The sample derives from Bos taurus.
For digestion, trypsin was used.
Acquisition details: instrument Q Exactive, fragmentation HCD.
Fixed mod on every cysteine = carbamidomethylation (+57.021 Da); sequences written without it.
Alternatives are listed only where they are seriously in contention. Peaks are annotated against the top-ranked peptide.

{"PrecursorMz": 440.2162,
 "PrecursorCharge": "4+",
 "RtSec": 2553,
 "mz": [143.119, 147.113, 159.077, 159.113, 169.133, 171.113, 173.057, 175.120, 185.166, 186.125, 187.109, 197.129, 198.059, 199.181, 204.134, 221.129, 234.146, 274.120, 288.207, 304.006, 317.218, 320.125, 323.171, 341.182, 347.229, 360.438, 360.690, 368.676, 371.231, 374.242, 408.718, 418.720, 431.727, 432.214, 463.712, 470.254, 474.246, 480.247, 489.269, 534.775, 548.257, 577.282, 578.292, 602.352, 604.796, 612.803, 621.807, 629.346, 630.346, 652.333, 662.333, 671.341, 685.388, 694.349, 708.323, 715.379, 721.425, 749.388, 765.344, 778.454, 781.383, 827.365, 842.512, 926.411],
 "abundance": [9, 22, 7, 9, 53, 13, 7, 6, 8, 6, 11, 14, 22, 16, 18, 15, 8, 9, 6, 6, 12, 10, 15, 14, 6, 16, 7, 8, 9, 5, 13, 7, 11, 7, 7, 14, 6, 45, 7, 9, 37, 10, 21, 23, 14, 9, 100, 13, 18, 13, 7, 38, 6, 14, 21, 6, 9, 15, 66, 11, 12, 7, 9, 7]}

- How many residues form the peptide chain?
  Residues: 16.

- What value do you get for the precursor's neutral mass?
  In daltons, 1756.836, from (m/z − 1.00728) × 4.

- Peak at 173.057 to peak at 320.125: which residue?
  The residue matching the gap of 147.068 is phenylalanine (F), residue mass 147.068.

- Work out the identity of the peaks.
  [(147.113, "y1 +K"), (204.134, "y2 +G"), (317.218, "y3 +L"), (159.113, "y3^2"), (470.254, "y8^2"), (534.775, "y9^2 +E"), (578.292, "y10^2 +S"), (621.807, "y11^2 +S"), (671.341, "y12^2 +V"), (480.247, "y13^3 +P"), (360.438, "y13^4"), (173.057, "b2 +DG"), (320.125, "b3 +F"), (186.125, "y2-H2O"), (187.109, "y2-NH3"), (612.803, "y11-H2O^2"), (662.333, "y12-H2O^2"), (360.690, "y13^4 M+1")]

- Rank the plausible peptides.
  {"DGFPVSSEAERHELGK": "secure, 99%"}